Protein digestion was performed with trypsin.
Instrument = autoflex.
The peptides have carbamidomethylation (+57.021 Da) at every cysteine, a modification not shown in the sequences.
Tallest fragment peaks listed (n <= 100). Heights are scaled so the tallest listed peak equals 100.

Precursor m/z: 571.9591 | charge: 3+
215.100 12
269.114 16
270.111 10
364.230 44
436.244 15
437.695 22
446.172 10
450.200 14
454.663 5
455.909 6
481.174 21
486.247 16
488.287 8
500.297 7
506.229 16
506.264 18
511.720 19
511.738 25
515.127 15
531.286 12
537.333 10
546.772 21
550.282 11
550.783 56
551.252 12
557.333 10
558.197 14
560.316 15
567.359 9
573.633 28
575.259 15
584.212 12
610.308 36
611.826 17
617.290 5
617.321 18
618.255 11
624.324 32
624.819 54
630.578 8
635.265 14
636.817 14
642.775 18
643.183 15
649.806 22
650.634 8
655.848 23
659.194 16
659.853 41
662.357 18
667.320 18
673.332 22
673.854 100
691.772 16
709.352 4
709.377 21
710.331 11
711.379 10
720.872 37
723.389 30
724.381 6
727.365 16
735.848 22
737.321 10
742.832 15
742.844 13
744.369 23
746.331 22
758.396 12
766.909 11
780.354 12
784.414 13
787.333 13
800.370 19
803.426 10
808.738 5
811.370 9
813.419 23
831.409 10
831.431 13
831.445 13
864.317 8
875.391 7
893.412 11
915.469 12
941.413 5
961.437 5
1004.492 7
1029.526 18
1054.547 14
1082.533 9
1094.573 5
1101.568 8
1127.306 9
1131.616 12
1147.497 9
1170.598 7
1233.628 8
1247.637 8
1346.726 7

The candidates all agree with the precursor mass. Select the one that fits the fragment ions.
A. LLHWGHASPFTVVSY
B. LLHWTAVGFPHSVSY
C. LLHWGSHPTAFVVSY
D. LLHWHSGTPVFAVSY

C - LLHWGSHPTAFVVSY.

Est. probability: 99%
Annotation:
- b(12)²⁺, 673.854
- b(10)²⁺, 550.783
- b(3), 364.230
- b(11)²⁺, 624.324
- b(13)²⁺, 723.389
- b(7)-H2O, 813.419
- y(13)²⁺, 744.369
- b(9)-H2O²⁺, 506.264
- b(9), 1029.526
- y(2), 269.114
- b(7), 831.431
- b(14)²⁺, 766.909
- b(10)-H2O, 1082.533
- b(11), 1247.637
- b(12), 1346.726